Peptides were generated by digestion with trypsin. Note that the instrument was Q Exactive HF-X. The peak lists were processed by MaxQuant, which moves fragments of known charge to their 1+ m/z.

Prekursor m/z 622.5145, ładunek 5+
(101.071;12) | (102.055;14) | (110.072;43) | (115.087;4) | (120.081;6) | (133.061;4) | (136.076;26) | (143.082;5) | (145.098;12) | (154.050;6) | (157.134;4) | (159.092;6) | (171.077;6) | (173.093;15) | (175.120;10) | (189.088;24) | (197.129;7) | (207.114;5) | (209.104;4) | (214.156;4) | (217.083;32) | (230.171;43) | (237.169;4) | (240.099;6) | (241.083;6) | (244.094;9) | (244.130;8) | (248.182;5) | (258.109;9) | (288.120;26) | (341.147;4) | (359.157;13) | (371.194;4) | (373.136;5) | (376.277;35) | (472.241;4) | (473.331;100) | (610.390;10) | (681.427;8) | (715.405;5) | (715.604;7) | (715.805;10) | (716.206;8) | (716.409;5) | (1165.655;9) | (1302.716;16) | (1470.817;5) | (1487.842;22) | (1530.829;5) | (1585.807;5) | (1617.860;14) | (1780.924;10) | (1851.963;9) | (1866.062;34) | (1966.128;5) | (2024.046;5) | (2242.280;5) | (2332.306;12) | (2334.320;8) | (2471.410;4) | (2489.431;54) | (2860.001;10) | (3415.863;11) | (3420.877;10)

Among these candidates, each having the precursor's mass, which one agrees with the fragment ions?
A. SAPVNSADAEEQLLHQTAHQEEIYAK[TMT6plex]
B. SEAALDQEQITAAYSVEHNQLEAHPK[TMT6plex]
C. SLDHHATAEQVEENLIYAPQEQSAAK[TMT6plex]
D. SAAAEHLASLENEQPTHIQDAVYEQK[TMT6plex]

The answer is B, SEAALDQEQITAAYSVEHNQLEAHPK[TMT6plex].

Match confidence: 99%
Fragment assignments: y1 = 376.277 | y2 = 473.331 | y2++ = 237.169 | y3 = 610.390 | y4 = 681.427 | y8 = 1165.655 | y9 = 1302.716 | y11 = 1530.829 | y12 = 1617.860 | y13 = 1780.924 | y14 = 1851.963 | y16 = 2024.046 | b2 = 217.083 | b3 = 288.120 | b4 = 359.157 | b5 = 472.241 | b4-H2O = 341.147 | a2 = 189.088 | int(AA-CO) = 115.087 | int(AA) = 143.082 | int(TA-CO) = 145.098 | int(TA) = 173.093 | int(AH) = 209.104 | int(QE-H2O) = 240.099 | int(DQ) = 244.094 | int(TAA) = 244.130 | int(QE) = 258.109 | int(EQI) = 371.194 | int(DQE) = 373.136 | imm(Q) = 101.071 | imm(E) = 102.055 | imm(H) = 110.072 | imm(Y) = 136.076 | cleaved tag = 230.171